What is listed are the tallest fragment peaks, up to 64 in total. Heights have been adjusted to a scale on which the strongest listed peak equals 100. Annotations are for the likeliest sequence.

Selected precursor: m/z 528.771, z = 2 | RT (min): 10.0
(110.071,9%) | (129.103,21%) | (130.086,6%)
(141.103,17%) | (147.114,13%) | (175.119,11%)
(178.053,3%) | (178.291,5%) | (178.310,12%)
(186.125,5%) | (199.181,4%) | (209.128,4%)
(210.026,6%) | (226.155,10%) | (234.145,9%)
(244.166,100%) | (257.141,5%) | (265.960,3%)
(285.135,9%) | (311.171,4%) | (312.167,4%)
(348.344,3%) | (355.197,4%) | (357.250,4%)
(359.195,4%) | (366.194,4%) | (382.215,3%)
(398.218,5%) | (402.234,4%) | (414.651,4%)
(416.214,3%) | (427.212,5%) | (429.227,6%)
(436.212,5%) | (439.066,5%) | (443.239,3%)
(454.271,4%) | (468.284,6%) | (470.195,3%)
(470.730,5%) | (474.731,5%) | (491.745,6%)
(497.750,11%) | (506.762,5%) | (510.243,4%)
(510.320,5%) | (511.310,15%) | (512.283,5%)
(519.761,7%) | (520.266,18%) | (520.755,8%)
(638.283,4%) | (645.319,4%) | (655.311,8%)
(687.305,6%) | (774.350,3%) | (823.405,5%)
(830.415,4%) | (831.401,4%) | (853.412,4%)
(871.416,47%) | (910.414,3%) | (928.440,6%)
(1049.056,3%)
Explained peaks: {"y1": 147.114, "y2": 234.145, "y4": 402.234, "y6": 645.319, "y7": 774.350, "y8": 871.416, "y8++": 436.212, "b5": 655.311, "b7": 823.405, "b8": 910.414, "y1-H2O": 129.103, "y1-NH3": 130.086, "y8-H2O": 853.412, "y8-H2O++": 427.212, "b5-NH3": 638.283, "precursor-H2O++": 519.761, "precursor-NH3++": 520.266}
Ranking: {"K(cam)PEENPASK": "55%", "(cam)-KPEENPASK": "30%"}
Protein: Eukaryotic translation initiation factor 4B (EIF4B, P23588)
Organism: Homo sapiens
Neutral mass: 1055.527 Da

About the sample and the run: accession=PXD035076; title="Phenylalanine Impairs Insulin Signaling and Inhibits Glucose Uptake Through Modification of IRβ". In terms of species, the sample is from Homo sapiens. Sample conditions: strain: HepG2; material: cells; genotype: ectopic expression of FLAG-tagged insulin receptor; extract: anti-FLAG immunoprecipitation of insulin receptor, on-bead trypsin digest. The protease used was trypsin. The fragmentation method was HCD, and the measurements were made on Orbitrap Fusion Lumos.